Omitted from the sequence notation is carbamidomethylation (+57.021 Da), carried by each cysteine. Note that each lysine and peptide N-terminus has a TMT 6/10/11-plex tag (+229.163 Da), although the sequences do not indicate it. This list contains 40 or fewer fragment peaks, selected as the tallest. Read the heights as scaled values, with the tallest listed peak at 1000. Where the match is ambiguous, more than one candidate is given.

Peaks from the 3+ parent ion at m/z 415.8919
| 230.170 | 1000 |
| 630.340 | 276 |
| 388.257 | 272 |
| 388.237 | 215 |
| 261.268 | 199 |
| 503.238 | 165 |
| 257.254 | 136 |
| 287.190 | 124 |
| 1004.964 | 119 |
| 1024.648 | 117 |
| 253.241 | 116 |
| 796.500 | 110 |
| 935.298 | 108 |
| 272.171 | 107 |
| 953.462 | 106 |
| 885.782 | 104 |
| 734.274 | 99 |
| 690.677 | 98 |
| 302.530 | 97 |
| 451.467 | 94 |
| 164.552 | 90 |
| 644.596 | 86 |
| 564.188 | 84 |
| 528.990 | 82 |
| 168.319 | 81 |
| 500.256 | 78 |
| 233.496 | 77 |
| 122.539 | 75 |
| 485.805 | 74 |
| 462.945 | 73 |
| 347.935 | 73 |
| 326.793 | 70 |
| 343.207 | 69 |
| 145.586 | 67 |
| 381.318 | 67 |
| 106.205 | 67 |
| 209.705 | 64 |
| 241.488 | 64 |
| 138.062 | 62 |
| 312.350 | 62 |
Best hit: WVDICAPR
Certainty: firm, 98%
Modifications: only the fixed ones | Elemental formula: C53[13C]4H89N14[15N]O14S | Theoretical neutral mass: 1244.6539 Da | Bonds covered: 4 of 7 | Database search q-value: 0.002 | Species: Mytilus galloprovincialis | Precursor neutral mass: 1244.654 Da | Order not fixed by the main ion series: W1-D3, P7-R8
Interpreted peaks:
230.17 → tag ion
630.34 → b3
388.26 → a1
503.24 → y4
272.17 → y2
343.21 → y3

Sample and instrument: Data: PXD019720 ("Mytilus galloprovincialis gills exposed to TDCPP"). The sample was prepared from Mytilus galloprovincialis. The sample: run type: fraction series; material: gills; mixed conditions: control, solvent control (acetone) and TDCPP 10 µg/L at 7 and 28 days; extract: high pH reversed-phase peptide fraction; fraction: fraction 6. Protease: trypsin. Acquisition instrument: LTQ Orbitrap Elite.